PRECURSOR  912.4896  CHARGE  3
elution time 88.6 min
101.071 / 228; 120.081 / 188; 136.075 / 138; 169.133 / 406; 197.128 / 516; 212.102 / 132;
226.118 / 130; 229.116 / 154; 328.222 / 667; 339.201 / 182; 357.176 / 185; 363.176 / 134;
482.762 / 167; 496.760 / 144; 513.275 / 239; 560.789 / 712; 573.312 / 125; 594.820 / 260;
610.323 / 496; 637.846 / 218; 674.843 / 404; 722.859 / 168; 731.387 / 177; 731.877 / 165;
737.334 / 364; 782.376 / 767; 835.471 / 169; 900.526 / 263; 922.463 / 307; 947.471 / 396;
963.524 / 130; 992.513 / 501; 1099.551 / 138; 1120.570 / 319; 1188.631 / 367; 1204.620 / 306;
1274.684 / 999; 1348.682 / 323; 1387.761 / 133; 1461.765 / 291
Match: GAEVRPGDPIQVELPNYPHQPLPVL
Confidence: probable, 90%
Formula: C125H195N33O36; Share of listed intensity explained: 81%; Backbone bonds with an ion: 11 of 24; From protein: MOSC domain-containing protein (Mp_4g08920, A0AAF6B7X2); Location: 156-180; Observed mass: 2734.447 Da; Residues whose order the peaks leave open: G1-V4, G7-D8, P9-I10, V12-E13, P15-Y17, P18-Q20, P21-L22, P23-L25
Fragment annotation: y_3 +PVL 328.222, y_8 900.526, y_11 +PNY 1274.684, y_11 2+ 637.846, y_12 +L 1387.761, b_4 357.176, b_5 +R 513.275, b_6 +P 610.323, b_8 +GD 782.376, b_10 +PI 992.513, b_10 2+ 496.760, b_11 +Q 1120.570, b_11 2+ 560.789, b_13 +VE 1348.682, b_13 2+ 674.843, b_14 +L 1461.765, b_14 2+ 731.387, b_20 2+ 1099.551, b_22 2+ +PL 1204.620, a_2 101.071, int. PV-CO 169.133, int. PV 197.128, int. PN 212.102, int. QP 226.118, int. EV 229.116, int. PIQ 339.201, int. PHQ 363.176, int. PHQPL 573.312, int. PNYPHQ 737.334, immonium Y 136.075

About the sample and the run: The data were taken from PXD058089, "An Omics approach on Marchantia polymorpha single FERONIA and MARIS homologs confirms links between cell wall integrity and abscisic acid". Sampled organism(s): Marchantia polymorpha. Sample details: run type: fraction series; material: thallus with rhizoids; pooled conditions: Tak-1, Tak-2, Mpfer-1, Mpmri-1; extract: strong cation exchange fractionation; fraction: SCX fraction 8. The proteins were cleaved with trypsin. MS instrument: Q Exactive Plus | fragmentation: HCD.